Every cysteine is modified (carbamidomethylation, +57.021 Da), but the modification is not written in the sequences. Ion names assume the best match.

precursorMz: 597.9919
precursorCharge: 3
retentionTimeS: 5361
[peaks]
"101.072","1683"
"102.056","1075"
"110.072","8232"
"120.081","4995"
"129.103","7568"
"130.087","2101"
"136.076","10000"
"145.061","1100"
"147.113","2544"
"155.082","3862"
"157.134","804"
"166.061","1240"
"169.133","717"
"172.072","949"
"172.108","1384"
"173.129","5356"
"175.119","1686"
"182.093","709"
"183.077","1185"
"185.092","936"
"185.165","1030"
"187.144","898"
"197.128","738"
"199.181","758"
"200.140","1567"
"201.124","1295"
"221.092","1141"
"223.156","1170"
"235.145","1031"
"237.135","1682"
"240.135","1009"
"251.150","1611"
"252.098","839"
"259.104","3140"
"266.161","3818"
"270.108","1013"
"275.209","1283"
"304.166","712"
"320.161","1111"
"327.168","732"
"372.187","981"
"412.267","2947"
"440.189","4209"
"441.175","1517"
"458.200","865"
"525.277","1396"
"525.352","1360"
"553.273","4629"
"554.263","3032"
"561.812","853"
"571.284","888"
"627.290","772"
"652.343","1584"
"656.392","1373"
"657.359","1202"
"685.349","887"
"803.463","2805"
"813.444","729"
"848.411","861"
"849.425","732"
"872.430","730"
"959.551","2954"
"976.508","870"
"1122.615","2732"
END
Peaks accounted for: [(101.072, "a1"), (110.072, "immonium H"), (120.081, "immonium F"), (129.103, "y1-18"), (130.087, "y1-17"), (136.076, "immonium Y"), (145.061, "internal SG"), (147.113, "y1"), (172.072, "internal GN"), (172.108, "a2"), (182.093, "b2-18"), (183.077, "b2-17"), (221.092, "internal YG"), (223.156, "internal LH-28"), (251.150, "internal LH"), (259.104, "internal SGN"), (266.161, "internal HK"), (270.108, "b3-17"), (275.209, "y2"), (304.166, "internal GVF"), (320.161, "internal VYG"), (372.187, "internal SGNI"), (412.267, "y3"), (440.189, "b5-18"), (441.175, "b5-17"), (458.200, "b5"), (525.352, "y4"), (553.273, "b6-18"), (554.263, "b6-17"), (561.812, "y9^2"), (571.284, "b6"), (652.343, "b7-18"), (656.392, "y5"), (803.463, "y6"), (872.430, "b9-18"), (959.551, "y8"), (1122.615, "y9")]
Top hit: QASGNIVYGVFMLHKK, probability 99%
Modifications: none; Theoretical neutral mass: 1790.9502 Da; Precursor mass error: +2.1 ppm; Matched intensity: 72%; Measured neutral mass: 1790.954 Da; Stretches of unproven order: Q1-N5, G9-V10

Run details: Sample organism: Homo sapiens. The sample: material: peripheral blood mononuclear cells; treatment: inflammatory stimulation; extract: nuclear proteins; method: Q Exactive LC-MS/MS. Proteins were digested with trypsin. Acquired with HCD fragmentation.